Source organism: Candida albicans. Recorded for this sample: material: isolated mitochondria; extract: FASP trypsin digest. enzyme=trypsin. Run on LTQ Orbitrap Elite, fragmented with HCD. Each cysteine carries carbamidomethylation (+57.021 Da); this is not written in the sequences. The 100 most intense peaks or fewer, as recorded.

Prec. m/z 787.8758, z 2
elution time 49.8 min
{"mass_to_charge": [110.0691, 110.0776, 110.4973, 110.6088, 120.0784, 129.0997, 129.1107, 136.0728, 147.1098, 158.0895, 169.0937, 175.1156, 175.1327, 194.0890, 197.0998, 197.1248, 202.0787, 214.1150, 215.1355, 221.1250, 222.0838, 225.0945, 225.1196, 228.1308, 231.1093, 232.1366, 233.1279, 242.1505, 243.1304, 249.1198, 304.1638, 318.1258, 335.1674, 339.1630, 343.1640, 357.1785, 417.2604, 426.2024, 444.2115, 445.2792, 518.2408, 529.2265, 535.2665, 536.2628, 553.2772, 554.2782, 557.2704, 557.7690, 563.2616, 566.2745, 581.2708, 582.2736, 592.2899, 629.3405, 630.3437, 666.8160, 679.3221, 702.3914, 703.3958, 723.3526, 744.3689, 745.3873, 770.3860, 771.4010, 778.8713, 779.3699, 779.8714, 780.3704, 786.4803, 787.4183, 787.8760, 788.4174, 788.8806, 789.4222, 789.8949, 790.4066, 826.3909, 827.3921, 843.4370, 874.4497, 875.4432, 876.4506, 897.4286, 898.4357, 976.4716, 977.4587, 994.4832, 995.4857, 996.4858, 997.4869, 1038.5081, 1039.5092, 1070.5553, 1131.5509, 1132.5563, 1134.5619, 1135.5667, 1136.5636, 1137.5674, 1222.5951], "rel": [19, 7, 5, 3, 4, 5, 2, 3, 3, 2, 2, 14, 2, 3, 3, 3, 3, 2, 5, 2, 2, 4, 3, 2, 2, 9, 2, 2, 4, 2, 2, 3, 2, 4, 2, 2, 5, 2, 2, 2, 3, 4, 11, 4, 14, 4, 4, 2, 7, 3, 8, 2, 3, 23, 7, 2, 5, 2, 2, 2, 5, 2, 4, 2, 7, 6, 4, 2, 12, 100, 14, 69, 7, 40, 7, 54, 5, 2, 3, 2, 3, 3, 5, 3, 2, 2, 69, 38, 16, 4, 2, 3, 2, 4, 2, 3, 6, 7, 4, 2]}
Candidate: ELNSHPAFSGSICR (confidence 99%)
Chemical formula: C66H103N21O22S
Error: +4.0 ppm
Matched intensity: 38%
Cleavages seen: 10 of 13
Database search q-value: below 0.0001
From protein: Vacuolar protein sorting-associated protein (VPS13, A0A1D8PMH5)
Residues: 2597-2610
Observed mass: 1573.737 Da
Order taken from the database: S11-R14
Peak identities: 535.2665 y4, 592.2899 y5, 679.3221 y6, 826.3909 y7, 897.4286 y8, 994.4832 y9, 1131.5509 y10, 566.2745 y10²⁺, 666.8160 y12²⁺, 723.3526 y13²⁺, 243.1304 b2, 357.1785 b3, 444.2115 b4, 581.2708 b5, 158.0895 y1-NH3, 318.1258 y2-NH3, 518.2408 y4-NH3, 976.4716 y9-H2O, 977.4587 y9-NH3, 557.2704 y10-H2O²⁺, 339.1630 b3-H2O, 426.2024 b4-H2O, 563.2616 b5-H2O, 1222.5951 b12-H2O, 553.2772 a5, 778.8713 prec-H2O²⁺, 787.8760 prec²⁺, 110.0691 imm H, 120.0784 imm F, 554.2782 a5+i, 557.7690 y10-H2O²⁺+i, 582.2736 b5+i, 779.3699 prec-H2O²⁺+i, 779.8714 prec-H2O²⁺+2i, 780.3704 prec-H2O²⁺+3i, 827.3921 y7+i, 898.4357 y8+i, 995.4857 y9+i, 996.4858 y9+2i, 997.4869 y9+3i, 1132.5563 y10+i